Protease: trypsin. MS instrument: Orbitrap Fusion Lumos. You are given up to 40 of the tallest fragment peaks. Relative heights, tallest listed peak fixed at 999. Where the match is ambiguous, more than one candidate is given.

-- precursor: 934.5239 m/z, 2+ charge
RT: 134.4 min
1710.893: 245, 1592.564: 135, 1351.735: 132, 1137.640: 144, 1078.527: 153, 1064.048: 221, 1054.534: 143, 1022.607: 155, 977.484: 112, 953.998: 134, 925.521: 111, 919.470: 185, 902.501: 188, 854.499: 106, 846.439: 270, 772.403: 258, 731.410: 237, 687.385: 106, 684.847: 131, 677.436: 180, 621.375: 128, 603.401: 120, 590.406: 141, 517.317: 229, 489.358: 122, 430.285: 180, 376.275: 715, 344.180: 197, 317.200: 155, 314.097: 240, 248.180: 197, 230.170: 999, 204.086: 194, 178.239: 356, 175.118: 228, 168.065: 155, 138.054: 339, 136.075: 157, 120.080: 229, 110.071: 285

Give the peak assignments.
376.275 (y(1) +K(tmt)), 489.358 (y(2) +L), 590.406 (y(3) +T), 677.436 (y(4) +S), 1022.607 (y(7) +MTL), 1137.640 (y(8) +D), 1351.735 (y(10) +VD), 317.200 (b(1) +(tmt)-S), 430.285 (b(2) +L), 517.317 (b(3) +S), 731.410 (b(5) +VD), 846.439 (b(6) +D), 977.484 (b(7) +M), 1078.527 (b(8) +T), 925.521 (parent-H2O++), 230.170 (intact tag)

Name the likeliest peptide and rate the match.
(tmt)-SLSVDDMTLSTLK(tmt)
Est. probability: 99%